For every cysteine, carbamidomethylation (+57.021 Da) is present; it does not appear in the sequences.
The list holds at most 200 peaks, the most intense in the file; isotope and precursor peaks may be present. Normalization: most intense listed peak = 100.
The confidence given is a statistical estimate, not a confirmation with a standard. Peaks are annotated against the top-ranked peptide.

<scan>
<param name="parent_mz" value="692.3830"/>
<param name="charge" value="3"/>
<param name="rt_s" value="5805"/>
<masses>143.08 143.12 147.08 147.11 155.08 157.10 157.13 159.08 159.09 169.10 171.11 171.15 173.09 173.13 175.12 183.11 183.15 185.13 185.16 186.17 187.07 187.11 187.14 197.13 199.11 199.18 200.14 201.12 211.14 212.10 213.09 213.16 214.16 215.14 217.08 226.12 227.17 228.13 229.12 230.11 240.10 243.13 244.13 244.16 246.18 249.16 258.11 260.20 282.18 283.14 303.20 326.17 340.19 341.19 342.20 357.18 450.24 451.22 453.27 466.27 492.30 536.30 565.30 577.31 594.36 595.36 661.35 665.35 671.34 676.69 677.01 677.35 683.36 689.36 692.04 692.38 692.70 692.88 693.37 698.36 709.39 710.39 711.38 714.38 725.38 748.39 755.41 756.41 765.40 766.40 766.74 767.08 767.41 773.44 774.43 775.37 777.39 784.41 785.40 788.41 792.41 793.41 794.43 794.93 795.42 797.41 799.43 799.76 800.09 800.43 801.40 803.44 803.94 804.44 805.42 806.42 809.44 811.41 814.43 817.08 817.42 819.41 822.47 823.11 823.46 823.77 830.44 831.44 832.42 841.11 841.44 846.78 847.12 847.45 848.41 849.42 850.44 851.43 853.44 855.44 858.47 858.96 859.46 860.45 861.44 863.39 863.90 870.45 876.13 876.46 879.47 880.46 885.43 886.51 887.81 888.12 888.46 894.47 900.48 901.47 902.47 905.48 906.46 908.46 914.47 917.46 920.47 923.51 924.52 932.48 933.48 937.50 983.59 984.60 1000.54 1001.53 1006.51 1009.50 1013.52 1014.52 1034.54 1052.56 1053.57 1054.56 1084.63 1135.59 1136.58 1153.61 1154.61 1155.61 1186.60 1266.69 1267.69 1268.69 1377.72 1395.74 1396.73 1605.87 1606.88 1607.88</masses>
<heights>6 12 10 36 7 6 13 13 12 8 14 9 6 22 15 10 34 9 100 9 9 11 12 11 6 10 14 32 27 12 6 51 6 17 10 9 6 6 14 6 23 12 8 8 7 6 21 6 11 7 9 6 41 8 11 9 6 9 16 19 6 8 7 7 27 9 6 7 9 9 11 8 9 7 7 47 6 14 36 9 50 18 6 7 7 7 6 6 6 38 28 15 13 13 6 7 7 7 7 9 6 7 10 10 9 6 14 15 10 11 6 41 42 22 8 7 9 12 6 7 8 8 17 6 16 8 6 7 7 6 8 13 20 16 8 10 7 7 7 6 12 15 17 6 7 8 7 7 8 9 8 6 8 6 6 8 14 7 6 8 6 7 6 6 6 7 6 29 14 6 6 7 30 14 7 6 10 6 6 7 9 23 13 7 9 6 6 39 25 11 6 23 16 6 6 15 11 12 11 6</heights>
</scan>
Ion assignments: y1 (147.11), a2 (185.16), a2 M+1 (186.17), b2 (213.16), b2 M+1 (214.16), y2 (246.18), y3 (303.20), int PLE (340.19), int PLE M+1 (341.19), b3 (342.20), int VEQ (357.18), int PLEL (453.27), y4 (466.27), y10 2+ (577.31), y5 (594.36), y5 M+1 (595.36), int PLELTE (683.36), y12-H2O 2+ (689.36), prec 3+ (692.38), y12 2+ (698.36), y6 (709.39), y6 M+1 (710.39), b7-NH3 (792.41), y14-H2O 2+ (794.43), y14-H2O 2+ M+1 (794.93), y14 2+ (803.44), y14 2+ M+1 (803.94), y14 2+ M+2 (804.44), b7 (809.44), y7 (822.47), y15-H2O 2+ (858.47), y15-NH3 2+ (858.96), y15-NH3 2+ M+1 (859.46), b16-H2O 2+ (906.46), y8 (923.51), y8 M+1 (924.52), y9-H2O (1034.54), y9 (1052.56), y9 M+1 (1053.57), b10-NH3 (1135.59), y10 (1153.61), y10 M+1 (1154.61), y10 M+2 (1155.61), y11 (1266.69), y11 M+1 (1267.69), y11 M+2 (1268.69), y12-H2O (1377.72), y12 (1395.74), y12 M+1 (1396.73), y14 (1605.87), y14 M+1 (1606.88), y14 M+2 (1607.88)
Rank 1: IVEQPLELTETLN[+0.9840]KYGVK, probability 99%
Modifications: deamidation on N13
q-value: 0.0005
Observed mass: 2074.127 Da
Residues the ladder does not order: I1-V2, P5-L6

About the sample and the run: Enzyme: trypsin. Spectra from Q Exactive Plus, fragmentation method HCD.